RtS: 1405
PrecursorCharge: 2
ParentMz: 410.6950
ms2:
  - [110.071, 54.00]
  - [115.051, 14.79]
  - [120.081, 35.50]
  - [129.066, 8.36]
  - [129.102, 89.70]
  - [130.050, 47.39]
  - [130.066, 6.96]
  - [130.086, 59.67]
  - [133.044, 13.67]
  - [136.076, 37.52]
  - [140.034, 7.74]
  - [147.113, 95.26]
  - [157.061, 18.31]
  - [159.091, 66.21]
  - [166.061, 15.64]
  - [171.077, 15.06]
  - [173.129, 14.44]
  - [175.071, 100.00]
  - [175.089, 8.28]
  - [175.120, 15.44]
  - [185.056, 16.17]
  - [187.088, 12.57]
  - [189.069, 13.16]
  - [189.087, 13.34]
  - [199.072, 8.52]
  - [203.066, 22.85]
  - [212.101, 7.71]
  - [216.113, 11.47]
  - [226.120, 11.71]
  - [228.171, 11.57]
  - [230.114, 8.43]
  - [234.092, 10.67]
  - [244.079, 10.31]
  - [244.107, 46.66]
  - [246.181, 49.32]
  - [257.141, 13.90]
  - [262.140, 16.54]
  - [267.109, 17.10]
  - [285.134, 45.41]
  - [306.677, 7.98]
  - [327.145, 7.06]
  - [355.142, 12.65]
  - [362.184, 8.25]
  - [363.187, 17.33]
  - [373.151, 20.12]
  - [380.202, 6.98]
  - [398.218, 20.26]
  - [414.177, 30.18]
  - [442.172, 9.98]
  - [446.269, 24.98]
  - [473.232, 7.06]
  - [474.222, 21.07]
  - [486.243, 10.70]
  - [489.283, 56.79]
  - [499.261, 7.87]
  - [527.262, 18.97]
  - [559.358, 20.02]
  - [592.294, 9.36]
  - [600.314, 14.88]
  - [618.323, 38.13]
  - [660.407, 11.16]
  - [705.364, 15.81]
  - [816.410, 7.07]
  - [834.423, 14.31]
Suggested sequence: DSEGWVK (prob. 0.99)
PTMs: none; Calculated mass: 819.3763 Da; Explained intensity: 45%; Taxon: Homo sapiens; Stretches of unproven order: G4-W5
Annotation: {"129.102": "y1-H2O", "130.086": "y1-NH3", "147.113": "y1", "159.091": "imm W", "175.071": "a2", "185.056": "b2-H2O", "203.066": "b2", "228.171": "y2-H2O", "246.181": "y2", "355.142": "int(EGW-H2O)", "373.151": "int(EGW)", "489.283": "y4", "600.314": "y5-H2O", "618.323": "y5", "705.364": "y6"}

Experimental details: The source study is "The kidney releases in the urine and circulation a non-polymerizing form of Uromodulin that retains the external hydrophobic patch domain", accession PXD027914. Taxon: Homo sapiens. Sample conditions: material: urine; method: Orbitrap Exploris 480, FAIMS 3 compensation voltages, 180 min gradient. Protease: trypsin. Fragmentation method: HCD.